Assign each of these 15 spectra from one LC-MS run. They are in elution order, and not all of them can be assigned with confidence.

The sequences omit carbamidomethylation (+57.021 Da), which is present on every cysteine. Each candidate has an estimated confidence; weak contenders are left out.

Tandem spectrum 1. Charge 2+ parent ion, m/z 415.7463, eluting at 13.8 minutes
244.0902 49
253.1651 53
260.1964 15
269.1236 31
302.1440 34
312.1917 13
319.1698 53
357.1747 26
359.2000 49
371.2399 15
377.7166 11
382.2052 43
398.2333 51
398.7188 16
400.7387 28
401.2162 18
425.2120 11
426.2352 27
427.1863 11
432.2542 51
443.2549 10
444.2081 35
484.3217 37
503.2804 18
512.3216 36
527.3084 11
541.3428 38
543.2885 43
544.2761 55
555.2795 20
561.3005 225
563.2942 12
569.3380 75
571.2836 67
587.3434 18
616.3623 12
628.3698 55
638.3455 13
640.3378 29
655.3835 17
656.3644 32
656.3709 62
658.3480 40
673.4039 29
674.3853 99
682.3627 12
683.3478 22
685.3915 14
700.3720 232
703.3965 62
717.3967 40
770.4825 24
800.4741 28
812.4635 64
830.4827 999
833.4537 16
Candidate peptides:
1. IRELGSR (98%)
Elemental formula: C34H63N13O11; Theoretical neutral mass: 829.4770 Da; Precursor error: +1.3 ppm; Organism: Caulobacter vibrioides; Residues whose order the peaks leave open: none
Fragment matches: y3 (319.1698), y4 (432.2542), y5 (561.3005), y6 (717.3967), y6 2+ (359.2000), b4 (512.3216), b5 (569.3380), b6 (656.3709), y3-NH3 (302.1440), y5-H2O (543.2885), y5-NH3 (544.2761), y6-NH3 (700.3720), b2-NH3 (253.1651), b3-NH3 (382.2052), a3 (371.2399), a4 (484.3217), a5 (541.3428), precursor (830.4827)

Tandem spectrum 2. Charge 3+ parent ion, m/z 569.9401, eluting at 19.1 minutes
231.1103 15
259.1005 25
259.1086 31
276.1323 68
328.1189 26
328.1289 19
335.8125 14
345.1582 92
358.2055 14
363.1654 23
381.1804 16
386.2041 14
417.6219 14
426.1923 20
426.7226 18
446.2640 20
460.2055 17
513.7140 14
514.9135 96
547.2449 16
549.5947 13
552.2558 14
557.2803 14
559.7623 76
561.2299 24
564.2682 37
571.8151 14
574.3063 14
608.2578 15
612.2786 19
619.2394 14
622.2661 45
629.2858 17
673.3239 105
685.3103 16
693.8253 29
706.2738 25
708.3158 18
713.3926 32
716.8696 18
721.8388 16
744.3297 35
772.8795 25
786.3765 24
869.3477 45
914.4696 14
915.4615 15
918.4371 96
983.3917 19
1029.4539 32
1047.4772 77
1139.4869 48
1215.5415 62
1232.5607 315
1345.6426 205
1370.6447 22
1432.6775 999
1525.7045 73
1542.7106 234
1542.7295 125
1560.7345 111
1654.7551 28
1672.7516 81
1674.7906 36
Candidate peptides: no confident match

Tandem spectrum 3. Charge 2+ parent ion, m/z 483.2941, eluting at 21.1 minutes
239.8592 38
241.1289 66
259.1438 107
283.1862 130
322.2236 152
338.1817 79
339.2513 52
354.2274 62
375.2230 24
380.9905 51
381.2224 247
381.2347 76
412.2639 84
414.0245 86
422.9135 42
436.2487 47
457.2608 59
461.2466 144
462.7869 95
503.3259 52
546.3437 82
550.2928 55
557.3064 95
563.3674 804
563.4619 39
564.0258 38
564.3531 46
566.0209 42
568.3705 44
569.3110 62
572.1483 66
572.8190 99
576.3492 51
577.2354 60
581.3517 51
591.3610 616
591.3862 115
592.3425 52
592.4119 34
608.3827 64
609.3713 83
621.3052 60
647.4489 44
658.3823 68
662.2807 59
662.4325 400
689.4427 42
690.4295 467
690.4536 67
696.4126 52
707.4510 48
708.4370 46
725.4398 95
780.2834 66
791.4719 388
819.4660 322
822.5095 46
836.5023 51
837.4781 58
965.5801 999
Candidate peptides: unknown

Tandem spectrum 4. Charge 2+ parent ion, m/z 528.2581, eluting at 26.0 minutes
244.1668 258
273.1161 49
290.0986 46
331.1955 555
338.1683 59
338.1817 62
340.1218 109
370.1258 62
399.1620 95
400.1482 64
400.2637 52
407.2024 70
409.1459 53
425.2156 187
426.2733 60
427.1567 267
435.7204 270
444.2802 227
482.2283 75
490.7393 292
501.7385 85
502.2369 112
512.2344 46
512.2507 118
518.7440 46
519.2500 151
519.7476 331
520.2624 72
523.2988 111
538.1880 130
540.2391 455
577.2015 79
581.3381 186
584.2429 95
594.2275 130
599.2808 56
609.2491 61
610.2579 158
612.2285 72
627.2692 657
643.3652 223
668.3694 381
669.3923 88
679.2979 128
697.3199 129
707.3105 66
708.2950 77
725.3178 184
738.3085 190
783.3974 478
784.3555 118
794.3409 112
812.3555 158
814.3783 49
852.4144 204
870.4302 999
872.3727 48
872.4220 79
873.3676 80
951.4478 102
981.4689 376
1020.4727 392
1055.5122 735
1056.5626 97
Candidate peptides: no confident match

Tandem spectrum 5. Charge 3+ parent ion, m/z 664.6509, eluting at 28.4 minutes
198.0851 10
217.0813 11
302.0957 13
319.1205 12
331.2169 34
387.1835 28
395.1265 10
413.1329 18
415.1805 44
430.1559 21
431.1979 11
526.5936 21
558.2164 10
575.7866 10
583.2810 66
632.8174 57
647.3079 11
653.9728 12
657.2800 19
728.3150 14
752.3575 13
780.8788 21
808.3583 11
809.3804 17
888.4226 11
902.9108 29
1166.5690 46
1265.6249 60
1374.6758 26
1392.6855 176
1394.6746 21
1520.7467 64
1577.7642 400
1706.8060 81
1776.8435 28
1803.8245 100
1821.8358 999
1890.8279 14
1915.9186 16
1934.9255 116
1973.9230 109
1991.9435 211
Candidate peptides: unidentified

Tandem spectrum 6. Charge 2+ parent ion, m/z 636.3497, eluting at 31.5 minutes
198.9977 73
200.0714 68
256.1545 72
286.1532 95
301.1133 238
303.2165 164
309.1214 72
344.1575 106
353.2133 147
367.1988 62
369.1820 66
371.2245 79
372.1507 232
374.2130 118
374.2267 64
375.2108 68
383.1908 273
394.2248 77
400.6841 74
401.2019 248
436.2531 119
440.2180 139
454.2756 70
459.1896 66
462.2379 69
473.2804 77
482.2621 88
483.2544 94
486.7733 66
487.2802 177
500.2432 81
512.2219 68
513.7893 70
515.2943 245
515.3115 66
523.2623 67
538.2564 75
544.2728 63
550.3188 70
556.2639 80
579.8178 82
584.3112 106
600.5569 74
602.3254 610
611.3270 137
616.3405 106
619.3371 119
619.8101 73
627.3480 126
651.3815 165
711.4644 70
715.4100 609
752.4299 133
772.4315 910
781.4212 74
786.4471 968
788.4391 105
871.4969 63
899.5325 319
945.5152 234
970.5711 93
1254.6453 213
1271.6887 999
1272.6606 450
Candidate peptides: unknown
A peptide near this m/z would explain some peaks: GDQALALEVAQR, 2+, precursor 635.84. Ions: b3 (301.1133), b4 (372.1507), y3 (374.2130), y4 (473.2804), y5 (602.3254), y6 (715.4100), y7 (786.4471), y8 (899.5325), y9 (970.5711)

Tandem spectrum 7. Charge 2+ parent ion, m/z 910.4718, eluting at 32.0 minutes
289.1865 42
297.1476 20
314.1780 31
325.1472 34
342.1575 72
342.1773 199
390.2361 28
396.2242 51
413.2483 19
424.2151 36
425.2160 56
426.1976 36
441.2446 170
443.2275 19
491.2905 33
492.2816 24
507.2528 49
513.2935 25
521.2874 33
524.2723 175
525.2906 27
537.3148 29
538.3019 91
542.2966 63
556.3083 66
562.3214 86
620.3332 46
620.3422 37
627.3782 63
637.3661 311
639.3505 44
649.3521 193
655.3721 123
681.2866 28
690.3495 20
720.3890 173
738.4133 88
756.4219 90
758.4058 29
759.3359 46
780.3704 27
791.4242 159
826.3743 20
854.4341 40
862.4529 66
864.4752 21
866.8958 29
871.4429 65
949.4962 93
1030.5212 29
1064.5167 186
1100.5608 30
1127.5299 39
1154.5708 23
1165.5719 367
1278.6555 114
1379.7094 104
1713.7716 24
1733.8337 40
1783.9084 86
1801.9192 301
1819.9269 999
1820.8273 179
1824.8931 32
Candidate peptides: not identified

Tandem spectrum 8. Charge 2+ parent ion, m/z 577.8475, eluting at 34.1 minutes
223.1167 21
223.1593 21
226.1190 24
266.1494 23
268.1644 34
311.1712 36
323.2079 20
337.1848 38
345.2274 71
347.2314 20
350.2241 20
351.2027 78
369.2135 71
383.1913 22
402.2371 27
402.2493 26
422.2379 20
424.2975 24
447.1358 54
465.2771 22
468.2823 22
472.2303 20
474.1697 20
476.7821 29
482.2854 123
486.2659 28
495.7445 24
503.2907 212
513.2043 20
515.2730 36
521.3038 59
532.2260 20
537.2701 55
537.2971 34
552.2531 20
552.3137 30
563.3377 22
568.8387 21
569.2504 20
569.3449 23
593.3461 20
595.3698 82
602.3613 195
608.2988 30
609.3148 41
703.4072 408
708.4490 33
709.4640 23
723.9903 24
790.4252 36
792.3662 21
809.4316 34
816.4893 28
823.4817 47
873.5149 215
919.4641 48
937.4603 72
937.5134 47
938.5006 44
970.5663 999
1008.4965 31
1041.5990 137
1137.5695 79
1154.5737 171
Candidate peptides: unassigned

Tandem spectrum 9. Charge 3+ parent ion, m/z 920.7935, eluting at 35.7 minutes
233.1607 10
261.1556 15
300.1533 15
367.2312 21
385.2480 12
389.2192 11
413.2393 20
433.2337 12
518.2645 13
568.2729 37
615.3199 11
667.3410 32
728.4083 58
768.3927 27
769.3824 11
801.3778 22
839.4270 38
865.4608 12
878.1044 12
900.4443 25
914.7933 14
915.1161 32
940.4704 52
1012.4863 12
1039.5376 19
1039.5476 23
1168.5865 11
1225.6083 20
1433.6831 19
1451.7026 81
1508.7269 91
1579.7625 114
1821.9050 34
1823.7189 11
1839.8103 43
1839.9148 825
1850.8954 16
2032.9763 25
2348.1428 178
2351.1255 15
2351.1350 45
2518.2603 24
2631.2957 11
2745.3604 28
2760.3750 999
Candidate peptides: unidentified
A peptide near this m/z would explain some peaks: FLAGPEGEVTATVGSYNK, 2+, precursor 920.46. Ions: y2 (261.1556), b4 (389.2192), y5 (568.2729), y6 (667.3410), y7 (768.3927), b8 (801.3778), y8 (839.4270), b9 (900.4443), y9 (940.4704), y10 (1039.5376), y11 (1168.5865), y12 (1225.6083), y14 (1451.7026), y15 (1508.7269), b16 (1579.7625)

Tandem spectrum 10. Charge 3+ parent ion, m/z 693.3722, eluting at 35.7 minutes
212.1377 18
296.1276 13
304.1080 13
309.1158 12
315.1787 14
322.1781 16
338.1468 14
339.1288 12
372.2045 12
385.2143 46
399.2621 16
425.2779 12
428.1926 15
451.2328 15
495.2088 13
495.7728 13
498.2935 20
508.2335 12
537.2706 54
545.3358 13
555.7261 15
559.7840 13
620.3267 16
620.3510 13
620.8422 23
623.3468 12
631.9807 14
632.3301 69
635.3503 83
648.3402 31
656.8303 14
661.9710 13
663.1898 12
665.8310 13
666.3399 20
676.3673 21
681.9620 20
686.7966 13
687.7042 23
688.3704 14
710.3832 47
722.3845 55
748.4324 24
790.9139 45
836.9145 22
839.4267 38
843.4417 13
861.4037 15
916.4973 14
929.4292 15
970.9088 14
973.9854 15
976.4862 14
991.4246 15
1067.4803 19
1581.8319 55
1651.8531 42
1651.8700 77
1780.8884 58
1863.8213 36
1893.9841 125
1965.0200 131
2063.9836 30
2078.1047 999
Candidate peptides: not identified

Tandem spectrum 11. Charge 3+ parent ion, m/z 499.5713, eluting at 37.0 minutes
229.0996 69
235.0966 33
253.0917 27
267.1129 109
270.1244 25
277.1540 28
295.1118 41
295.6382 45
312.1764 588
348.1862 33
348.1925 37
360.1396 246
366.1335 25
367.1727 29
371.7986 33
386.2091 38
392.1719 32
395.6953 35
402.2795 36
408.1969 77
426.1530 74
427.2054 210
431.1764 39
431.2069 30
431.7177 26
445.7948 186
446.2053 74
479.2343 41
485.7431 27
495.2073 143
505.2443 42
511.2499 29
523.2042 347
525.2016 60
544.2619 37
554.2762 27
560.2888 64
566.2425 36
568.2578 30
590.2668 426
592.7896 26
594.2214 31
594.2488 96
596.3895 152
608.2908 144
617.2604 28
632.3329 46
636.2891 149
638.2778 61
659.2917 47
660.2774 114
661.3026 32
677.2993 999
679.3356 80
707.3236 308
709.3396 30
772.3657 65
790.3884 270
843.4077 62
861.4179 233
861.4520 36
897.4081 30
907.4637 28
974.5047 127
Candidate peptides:
1. PMMYLALSYDHR (90%)
Elemental formula: C67H101N17O18S2; Theoretical neutral mass: 1495.6952 Da; Precursor error: -2.1 ppm; Residues whose order the peaks leave open: P1-M2, H11-R12
Fragment matches: y2 (312.1764), y3 (427.2054), y4 (590.2668), y4 2+ (295.6382), y5 (677.2993), y6 (790.3884), y6 2+ (395.6953), y7 (861.4179), y7 2+ (431.2069), y8 (974.5047), b2 (229.0996), b3 (360.1396), b4 (523.2042), b5 (636.2891), b6 (707.3236), y5-H2O (659.2917), y5-NH3 (660.2774), y6-H2O (772.3657), y7-H2O (843.4077), y8-NH3 2+ (479.2343), y9-H2O 2+ (560.2888), a4 (495.2073), a5 (608.2908), int. DH (253.0917), int. YL (277.1540), int. MY (295.1118), int. YLA (348.1925), int. MYL (408.1969), int. MMY (426.1530)

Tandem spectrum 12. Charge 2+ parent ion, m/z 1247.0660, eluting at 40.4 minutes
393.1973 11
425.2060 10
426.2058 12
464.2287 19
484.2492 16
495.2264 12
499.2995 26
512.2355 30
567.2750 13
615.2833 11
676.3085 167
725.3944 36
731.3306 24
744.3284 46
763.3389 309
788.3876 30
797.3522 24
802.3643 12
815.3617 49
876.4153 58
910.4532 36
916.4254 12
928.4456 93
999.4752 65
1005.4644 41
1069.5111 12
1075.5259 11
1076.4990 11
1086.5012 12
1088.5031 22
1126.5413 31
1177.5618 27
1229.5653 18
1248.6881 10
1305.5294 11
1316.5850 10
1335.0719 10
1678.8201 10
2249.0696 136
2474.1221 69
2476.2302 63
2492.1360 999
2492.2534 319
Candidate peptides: none found
A peptide near this m/z would explain some peaks: DEPAVMTALASNDTAEISPDAMSR, 2+, precursor 1246.56. Ions: y4 (464.2287), b5 (512.2355), y6 (676.3085), b7 (744.3284), y7 (763.3389), b8 (815.3617), b9 (928.4456), b10 (999.4752), y9 (1005.4644), y10 (1076.4990)

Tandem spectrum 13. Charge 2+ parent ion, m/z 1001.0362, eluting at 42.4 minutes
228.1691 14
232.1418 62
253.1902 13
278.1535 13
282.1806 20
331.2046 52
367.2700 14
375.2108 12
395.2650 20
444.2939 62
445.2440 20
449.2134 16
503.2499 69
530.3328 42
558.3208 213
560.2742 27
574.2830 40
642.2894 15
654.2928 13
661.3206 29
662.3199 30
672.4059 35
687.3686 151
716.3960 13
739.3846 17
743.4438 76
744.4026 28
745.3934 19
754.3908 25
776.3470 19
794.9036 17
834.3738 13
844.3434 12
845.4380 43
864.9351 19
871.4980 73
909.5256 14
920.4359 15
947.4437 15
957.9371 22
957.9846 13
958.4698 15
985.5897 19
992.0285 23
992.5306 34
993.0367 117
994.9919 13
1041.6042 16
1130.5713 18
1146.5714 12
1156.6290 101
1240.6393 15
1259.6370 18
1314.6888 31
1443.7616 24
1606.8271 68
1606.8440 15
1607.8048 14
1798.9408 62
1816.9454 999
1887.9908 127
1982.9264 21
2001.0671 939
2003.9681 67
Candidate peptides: not identified
A peptide near this m/z would explain some peaks: IAPIYEGTNGIQAIDLVGR, 2+, precursor 1000.54. Ions: y2 (232.1418), b3 (282.1806), b4 (395.2650), y4 (444.2939), y6 (672.4059), b6 (687.3686), y7 (743.4438), b8 (845.4380), y8 (871.4980), y10 (1041.6042)

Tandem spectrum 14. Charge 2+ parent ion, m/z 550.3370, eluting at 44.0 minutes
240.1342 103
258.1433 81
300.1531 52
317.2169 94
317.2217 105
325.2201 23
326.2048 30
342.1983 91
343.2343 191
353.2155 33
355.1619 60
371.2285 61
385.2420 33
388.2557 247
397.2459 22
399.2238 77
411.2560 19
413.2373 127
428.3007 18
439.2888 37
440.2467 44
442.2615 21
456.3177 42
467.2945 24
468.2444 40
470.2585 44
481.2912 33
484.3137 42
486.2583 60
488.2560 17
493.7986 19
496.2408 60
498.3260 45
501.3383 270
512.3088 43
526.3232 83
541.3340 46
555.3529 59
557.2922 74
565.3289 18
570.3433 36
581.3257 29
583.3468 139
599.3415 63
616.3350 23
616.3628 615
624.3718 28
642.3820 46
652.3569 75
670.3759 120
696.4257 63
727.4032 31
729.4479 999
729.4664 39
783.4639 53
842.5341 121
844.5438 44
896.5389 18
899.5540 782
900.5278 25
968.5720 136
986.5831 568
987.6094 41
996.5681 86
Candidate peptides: unknown

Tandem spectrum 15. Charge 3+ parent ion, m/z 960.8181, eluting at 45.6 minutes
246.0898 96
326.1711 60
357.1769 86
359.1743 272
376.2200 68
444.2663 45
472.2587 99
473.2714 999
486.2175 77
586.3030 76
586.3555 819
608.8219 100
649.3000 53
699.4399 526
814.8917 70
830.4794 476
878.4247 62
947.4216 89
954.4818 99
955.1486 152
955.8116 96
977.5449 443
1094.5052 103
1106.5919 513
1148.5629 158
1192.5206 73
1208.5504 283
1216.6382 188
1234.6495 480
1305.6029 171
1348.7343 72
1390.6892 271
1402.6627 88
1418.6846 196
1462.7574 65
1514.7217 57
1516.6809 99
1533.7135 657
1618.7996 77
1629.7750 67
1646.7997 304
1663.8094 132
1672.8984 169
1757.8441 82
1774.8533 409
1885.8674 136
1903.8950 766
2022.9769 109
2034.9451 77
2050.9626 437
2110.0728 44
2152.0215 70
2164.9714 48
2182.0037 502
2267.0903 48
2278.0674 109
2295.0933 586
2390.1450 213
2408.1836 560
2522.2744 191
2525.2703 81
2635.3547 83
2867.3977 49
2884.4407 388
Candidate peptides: unidentified

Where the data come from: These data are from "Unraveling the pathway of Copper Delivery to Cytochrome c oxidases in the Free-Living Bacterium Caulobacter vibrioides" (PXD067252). The sample is from Caulobacter vibrioides NA1000. The sample: strain: NA1000; material: whole cells. For digestion, trypsin was used. Mass spectrometer: timsTOF Pro.